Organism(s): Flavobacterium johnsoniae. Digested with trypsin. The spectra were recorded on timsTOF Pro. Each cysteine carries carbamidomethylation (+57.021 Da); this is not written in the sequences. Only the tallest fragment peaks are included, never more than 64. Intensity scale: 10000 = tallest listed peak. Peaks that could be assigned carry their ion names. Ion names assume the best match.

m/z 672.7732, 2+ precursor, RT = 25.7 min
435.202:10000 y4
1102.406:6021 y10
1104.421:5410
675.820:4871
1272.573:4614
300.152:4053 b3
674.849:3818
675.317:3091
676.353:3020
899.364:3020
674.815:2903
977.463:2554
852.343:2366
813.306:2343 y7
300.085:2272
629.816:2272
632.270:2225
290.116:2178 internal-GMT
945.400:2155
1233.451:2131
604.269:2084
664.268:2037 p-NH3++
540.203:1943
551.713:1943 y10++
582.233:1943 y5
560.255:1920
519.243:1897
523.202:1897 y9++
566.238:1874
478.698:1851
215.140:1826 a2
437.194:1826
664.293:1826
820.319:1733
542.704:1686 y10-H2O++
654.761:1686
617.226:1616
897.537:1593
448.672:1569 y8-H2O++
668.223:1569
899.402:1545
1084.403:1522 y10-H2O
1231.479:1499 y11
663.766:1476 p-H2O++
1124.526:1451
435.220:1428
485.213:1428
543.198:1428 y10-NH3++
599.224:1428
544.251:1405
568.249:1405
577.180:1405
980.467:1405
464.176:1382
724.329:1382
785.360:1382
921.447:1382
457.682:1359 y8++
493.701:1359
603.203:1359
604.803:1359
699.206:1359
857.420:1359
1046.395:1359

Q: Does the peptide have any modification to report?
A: Yes. To be listed: oxidation on M8.

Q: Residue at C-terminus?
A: Lysine, i.e. K.

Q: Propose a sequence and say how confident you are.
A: IEGMTCAM[+15.9949]GCAK
Estimated probability: 0.95

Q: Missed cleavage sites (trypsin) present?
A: None.

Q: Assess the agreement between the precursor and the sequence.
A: That is an error of -1.7 ppm, since the calculated m/z is 672.7744.

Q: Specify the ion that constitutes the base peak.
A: You are looking at y4 at m/z 435.202, which corresponds to the last 4 residues (GCAK), charge 1+.

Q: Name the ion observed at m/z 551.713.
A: The signal at m/z 551.713 is annotated y10++: the last 10 residues (GMTCAMGCAK), charge 2+.